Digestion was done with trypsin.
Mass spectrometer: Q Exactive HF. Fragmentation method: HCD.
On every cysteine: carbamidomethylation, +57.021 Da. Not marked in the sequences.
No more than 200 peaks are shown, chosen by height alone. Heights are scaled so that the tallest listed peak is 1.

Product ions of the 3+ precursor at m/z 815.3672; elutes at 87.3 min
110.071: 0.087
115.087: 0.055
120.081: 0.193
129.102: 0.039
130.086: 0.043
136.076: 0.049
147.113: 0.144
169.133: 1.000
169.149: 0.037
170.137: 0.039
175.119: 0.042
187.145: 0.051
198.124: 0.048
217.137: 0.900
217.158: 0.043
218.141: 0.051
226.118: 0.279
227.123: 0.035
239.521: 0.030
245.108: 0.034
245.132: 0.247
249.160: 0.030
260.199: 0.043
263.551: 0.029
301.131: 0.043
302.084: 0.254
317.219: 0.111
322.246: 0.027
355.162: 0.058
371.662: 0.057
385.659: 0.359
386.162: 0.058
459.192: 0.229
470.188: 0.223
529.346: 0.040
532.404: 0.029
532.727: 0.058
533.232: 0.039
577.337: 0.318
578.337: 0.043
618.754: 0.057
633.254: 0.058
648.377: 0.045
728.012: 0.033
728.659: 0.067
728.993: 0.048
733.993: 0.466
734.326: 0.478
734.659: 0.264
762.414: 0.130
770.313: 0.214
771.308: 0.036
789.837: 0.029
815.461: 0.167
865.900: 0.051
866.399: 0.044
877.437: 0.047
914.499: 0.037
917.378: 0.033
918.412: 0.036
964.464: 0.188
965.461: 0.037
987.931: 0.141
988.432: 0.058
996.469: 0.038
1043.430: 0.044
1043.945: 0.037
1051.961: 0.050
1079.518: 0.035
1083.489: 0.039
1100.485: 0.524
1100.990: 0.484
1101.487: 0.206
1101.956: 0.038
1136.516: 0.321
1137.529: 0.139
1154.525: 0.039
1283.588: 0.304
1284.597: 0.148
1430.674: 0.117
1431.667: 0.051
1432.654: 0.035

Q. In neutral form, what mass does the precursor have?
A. Neutral mass = 3 × (m/z − 1.00728) = 2443.080 Da.

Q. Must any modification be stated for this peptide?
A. No, none.

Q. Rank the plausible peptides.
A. LMPQEDYHFFGDSDNAPYGIK
Match confidence: 0.99

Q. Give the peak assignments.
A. 147.113 -> y1, 260.199 -> y2, 317.219 -> y3, 577.337 -> y5, 648.377 -> y6, 762.414 -> y7, 877.437 -> y8, 964.464 -> y9, 1079.518 -> y10, 1136.516 -> y11, 1283.588 -> y12, 1430.674 -> y13, 865.900 -> y15++, 987.931 -> y17++, 1051.961 -> y18++, 1100.485 -> y19++, 733.993 -> y19+++, 245.132 -> b2, 129.102 -> y1-H2O, 130.086 -> y1-NH3, 1043.430 -> y18-NH3++, 217.137 -> a2, 198.124 -> int PQ-CO, 226.118 -> int PQ, 301.131 -> int YH, 355.162 -> int PQE, 470.188 -> int PQED, 633.254 -> int PQEDY, 770.313 -> int PQEDYH, 110.071 -> imm H, 120.081 -> imm F, 136.076 -> imm Y, 218.141 -> a2 iso1, 227.123 -> int PQ iso1, 578.337 -> y5 iso1, 734.326 -> y19+++ iso1, 734.659 -> y19+++ iso2, 866.399 -> y15++ iso1, 965.461 -> y9 iso1, 988.432 -> y17++ iso1, 1100.990 -> y19++ iso1, 1101.487 -> y19++ iso2, 1137.529 -> y11 iso1, 1284.597 -> y12 iso1, 1431.667 -> y13 iso1